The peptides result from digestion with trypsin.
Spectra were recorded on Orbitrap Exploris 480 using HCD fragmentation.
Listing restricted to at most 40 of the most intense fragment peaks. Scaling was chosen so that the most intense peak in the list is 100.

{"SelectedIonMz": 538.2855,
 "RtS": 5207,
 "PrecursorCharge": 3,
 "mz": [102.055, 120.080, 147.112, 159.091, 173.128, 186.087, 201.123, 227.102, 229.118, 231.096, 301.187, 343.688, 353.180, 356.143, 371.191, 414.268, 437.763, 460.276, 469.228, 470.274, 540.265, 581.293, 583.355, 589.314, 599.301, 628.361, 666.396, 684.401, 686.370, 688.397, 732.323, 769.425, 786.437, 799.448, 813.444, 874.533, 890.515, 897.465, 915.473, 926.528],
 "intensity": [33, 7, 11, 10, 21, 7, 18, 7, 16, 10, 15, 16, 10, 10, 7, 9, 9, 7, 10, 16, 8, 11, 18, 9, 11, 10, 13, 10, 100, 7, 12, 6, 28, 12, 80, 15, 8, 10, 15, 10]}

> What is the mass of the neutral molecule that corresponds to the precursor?
With 1.00728 as the proton mass, (m/z − 1.00728) × 3 = 1611.835 Da.

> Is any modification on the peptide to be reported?
Negative.

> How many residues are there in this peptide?
16 amino acid residues.

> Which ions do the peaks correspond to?
102.06 → Imm-E
786.44 → y8
201.12 → a2
229.12 → b2
915.47 → y9
301.19 → y3
147.11 → y1
581.29 → b6-H2O
599.30 → b6
897.47 → y9-H2O
628.36 → y6
414.27 → y4
371.19 → internal PTAT

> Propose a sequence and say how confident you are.
IDPTATVEGTDVIGPK (secure)
Likely interfering peptide: AREILTELPEELAK (3+, m/z 537.97): y4 460.28, b4 470.27, b5 583.36, y5 589.31, b6 684.40, y6 686.37, b7 813.44, b8 926.53